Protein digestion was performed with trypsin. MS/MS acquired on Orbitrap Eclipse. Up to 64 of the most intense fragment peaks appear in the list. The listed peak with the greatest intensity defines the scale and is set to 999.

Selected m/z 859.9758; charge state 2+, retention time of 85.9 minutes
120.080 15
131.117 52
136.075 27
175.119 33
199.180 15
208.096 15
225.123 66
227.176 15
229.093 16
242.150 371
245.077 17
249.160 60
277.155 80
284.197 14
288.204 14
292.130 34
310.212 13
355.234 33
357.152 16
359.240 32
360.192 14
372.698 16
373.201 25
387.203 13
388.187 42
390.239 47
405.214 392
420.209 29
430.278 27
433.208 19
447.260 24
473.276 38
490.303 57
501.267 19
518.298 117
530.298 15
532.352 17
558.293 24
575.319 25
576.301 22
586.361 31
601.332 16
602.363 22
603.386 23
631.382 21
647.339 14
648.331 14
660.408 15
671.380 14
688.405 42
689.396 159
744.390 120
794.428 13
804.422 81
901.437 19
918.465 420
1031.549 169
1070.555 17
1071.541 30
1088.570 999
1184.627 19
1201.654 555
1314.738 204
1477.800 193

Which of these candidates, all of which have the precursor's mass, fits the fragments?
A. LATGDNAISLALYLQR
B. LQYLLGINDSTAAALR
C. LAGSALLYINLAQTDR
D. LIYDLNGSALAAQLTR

Best fit: B
Tally of matched b and y ions: 1 for A, 19 for B, 3 for C and 3 for D.

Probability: 0.99
Assigned peaks: {"136.075": "imm. Y", "175.119": "y1", "199.180": "internal LL-CO", "225.123": "b2-NH3", "227.176": "internal LL", "242.150": "b2", "249.160": "internal YL-CO", "277.155": "internal YL", "284.197": "internal LLG", "288.204": "y2", "292.130": "internal QY", "359.240": "y3", "387.203": "b3-H2O", "388.187": "b3-NH3", "390.239": "internal YLL", "405.214": "b3", "430.278": "y4", "447.260": "internal YLLG", "490.303": "a4", "501.267": "b4-NH3", "518.298": "b4", "601.332": "y12^2", "602.363": "y6", "603.386": "a5", "631.382": "b5", "660.408": "a6", "671.380": "b6-NH3", "688.405": "b6", "689.396": "y7", "794.428": "y15-H2O^2", "804.422": "y8", "901.437": "y9-NH3", "918.465": "y9", "1031.549": "y10", "1070.555": "y11-H2O", "1071.541": "y11-NH3", "1088.570": "y11", "1184.627": "y12-NH3", "1201.654": "y12", "1314.738": "y13", "1477.800": "y14"}